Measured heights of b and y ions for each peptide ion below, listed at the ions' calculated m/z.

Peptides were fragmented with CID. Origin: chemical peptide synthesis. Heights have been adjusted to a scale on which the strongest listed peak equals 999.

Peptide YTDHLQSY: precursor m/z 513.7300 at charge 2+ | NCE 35
182.081	223	y1
259.106	1	b4 2+
265.118	54	b2
269.113	612	y2
315.648	3	b5 2+
324.161	8	y5 2+
379.677	48	b6 2+
380.145	50	b3
381.674	5	y6 2+
397.172	48	y3
423.193	126	b7 2+
432.198	10	y7 2+
517.204	27	b4
630.288	153	b5
647.315	25	y5
758.347	999	b6
762.342	99	y6
845.379	498	b7
863.389	55	y7

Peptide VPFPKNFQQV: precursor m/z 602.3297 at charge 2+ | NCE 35
197.128	90	b2
246.145	109	y2
285.176	11	b5 2+
342.197	41	b6 2+
344.197	204	b3
374.203	21	y3
382.208	5	y6 2+
415.732	14	b7 2+
430.735	45	y7 2+
441.250	32	b4
479.761	50	b8 2+
504.269	467	y8 2+
521.272	62	y4
543.790	437	b9 2+
552.795	999	y9 2+
569.345	81	b5
635.315	13	y5
683.388	32	b6
763.410	46	y6
830.456	61	b7
860.462	706	y7
958.515	364	b8
1007.531	219	y8
1086.573	16	b9
1104.584	23	y9

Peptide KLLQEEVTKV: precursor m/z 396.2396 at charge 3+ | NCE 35
118.086	117	y1
123.594	1	y2 2+
174.118	13	y3 2+
178.139	8	b3 2+
223.652	92	y4 2+
242.168	237	b4 2+
242.186	237	b2
246.181	87	y2
288.174	116	y5 2+
306.689	302	b5 2+
347.229	704	y3
352.695	355	y6 2+
355.270	235	b3
371.211	903	b6 2+
416.724	128	y7 2+
420.745	490	b7 2+
446.297	999	y4
471.269	132	b8 2+
473.266	149	y8 2+
483.329	328	b4
529.808	156	y9 2+
535.316	645	b9 2+
575.340	430	y5
612.372	161	b5
704.383	70	y6
741.414	204	b6
832.441	1	y7
840.483	23	b7
941.530	22	b8

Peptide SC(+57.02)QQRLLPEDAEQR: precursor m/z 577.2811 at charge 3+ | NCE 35
175.119	6	y1
248.070	24	b2
252.132	2	y4 2+
303.178	32	y2
309.646	1	y5 2+
330.648	21	b5 2+
374.167	15	y6 2+
376.129	7	b3
387.190	105	b6 2+
422.693	873	y7 2+
432.220	31	y3
443.732	670	b7 2+
479.235	50	y8 2+
492.258	59	b8 2+
503.257	47	y4
504.187	22	b4
535.777	25	y9 2+
556.779	103	b9 2+
613.828	22	y10 2+
614.293	38	b10 2+
618.284	80	y5
649.812	21	b11 2+
660.288	44	b5
677.857	37	y11 2+
714.333	38	b12 2+
741.887	209	y12 2+
747.327	44	y6
773.372	97	b6
778.362	23	b13 2+
821.902	3	y13 2+
844.380	999	y7
886.456	369	b7
957.464	29	y8
983.509	2	b8
1070.548	2	y9
1112.552	1	b9
1227.579	1	b10

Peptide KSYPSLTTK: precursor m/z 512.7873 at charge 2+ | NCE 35
147.113	6	y1
216.134	36	b2
248.160	39	y2
275.166	1	y5 2+
323.692	18	y6 2+
349.208	45	y3
379.198	56	b3
389.211	1	b7 2+
405.224	54	y7 2+
439.735	1	b8 2+
462.292	13	y4
476.250	4	b4
549.324	24	y5
563.282	3	b5
646.377	492	y6
676.366	21	b6
777.414	40	b7
809.440	370	y7
878.462	145	b8
896.472	999	y8

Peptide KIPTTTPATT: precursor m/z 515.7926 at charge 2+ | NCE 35
221.113	126	y2
242.186	309	b2
271.171	4	b5 2+
292.150	4	y3
339.239	27	b3
370.221	10	b7 2+
389.203	882	y4
405.740	13	b8 2+
440.287	133	b4
456.263	746	b9 2+
490.251	373	y5
541.334	309	b5
591.298	112	y6
642.382	981	b6
692.346	78	y7
739.435	16	b7
789.399	999	y8
810.472	350	b8
902.483	3	y9
911.520	588	b9

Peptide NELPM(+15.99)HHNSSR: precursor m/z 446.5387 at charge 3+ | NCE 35
175.095	36	y3 2+
175.119	36	y1
232.117	20	y4 2+
244.093	168	b2
262.151	10	y2
300.646	19	y5 2+
349.183	32	y3
357.177	270	b3
369.176	220	y6 2+
369.666	63	b6 2+
438.195	449	b7 2+
442.693	14	y7 2+
454.230	11	b4
463.226	28	y4
491.220	999	y8 2+
495.217	35	b8 2+
538.733	118	b9 2+
547.762	846	y9 2+
600.285	27	y5
612.283	90	y10 2+
737.344	13	y6
738.324	7	b6
875.383	2	b7
1094.516	4	y9

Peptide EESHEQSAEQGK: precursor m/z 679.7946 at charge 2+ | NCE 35
204.134	56	y2
259.092	15	b2
310.156	5	y6 2+
332.193	147	y3
346.124	4	b3
370.646	7	b6 2+
374.185	2	y7 2+
414.162	87	b7 2+
461.235	117	y4
483.183	90	b4
507.236	344	y9 2+
514.202	13	b9 2+
532.273	120	y5
550.752	999	y10 2+
578.231	422	b10 2+
606.742	107	b11 2+
612.226	179	b5
615.273	194	y11 2+
619.305	316	y6
740.285	165	b6
747.363	289	y7
827.317	53	b7
876.406	485	y8
898.354	85	b8
1013.465	79	y9
1027.396	200	b9
1100.497	102	y10
1155.455	144	b10
1212.476	85	b11
1229.539	11	y11

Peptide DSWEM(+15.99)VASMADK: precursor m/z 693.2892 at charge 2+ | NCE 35
203.066	4	b2
262.140	116	y2
333.177	199	y3
361.181	44	y7 2+
389.146	54	b3
464.217	301	y4
499.220	81	y9 2+
518.188	198	b4
551.249	760	y5
592.260	808	y10 2+
622.286	667	y6
635.776	171	y11 2+
665.224	999	b5
721.355	213	y7
764.292	351	b6
835.329	426	b7
868.390	342	y8
922.361	172	b8
997.433	425	y9
1053.402	105	b9
1124.439	171	b10
1183.512	37	y10
1239.466	190	b11
1270.544	9	y11

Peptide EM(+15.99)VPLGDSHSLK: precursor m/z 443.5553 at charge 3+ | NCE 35
147.113	2	y1
174.118	1	y3 2+
242.648	2	y4 2+
260.197	16	y2
277.085	3	b2
286.164	15	y5 2+
343.677	8	y6 2+
347.229	3	y3
372.188	37	y7 2+
376.154	5	b3
428.730	33	y8 2+
473.206	1	b4
477.256	999	y9 2+
484.288	2	y4
491.719	1	b9 2+
526.790	188	y10 2+
586.291	2	b5
591.777	1	b11 2+
643.312	1	b6
686.347	5	y6
743.368	15	y7
758.339	3	b7
856.452	2	y8
953.505	1	y9
1052.573	1	y10